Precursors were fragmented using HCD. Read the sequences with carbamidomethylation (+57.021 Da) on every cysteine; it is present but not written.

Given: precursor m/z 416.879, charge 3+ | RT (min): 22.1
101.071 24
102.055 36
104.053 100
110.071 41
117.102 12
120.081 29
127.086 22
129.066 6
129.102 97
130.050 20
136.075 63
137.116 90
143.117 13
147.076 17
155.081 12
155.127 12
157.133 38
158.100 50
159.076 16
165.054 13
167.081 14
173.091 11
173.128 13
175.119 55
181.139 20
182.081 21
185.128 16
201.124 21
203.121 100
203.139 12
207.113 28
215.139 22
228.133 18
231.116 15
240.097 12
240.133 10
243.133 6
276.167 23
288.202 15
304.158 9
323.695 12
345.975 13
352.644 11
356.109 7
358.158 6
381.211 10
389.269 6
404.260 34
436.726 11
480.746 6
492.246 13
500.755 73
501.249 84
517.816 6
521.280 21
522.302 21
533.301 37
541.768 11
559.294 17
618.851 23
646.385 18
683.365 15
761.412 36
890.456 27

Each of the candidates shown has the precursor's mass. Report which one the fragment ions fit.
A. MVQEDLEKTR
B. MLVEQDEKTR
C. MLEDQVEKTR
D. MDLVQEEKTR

It's A: MVQEDLEKTR. b and y ion matches: 11 for A, 5 for B, 5 for C and 5 for D.

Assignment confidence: 99%
Assignments: imm Q 101.071 | imm E 102.055 | imm M 104.053 | y1 175.119 | a2 203.121 | b2 231.116 | y2 276.167 | y5^2 323.695 | int EDL 358.158 | y6^2 381.211 | y3 404.260 | y7-H2O^2 436.726 | y8-H2O^2 500.755 | y8-NH3^2 501.249 | y4 533.301 | y9^2 559.294 | y5 646.385 | y6 761.412 | y7 890.456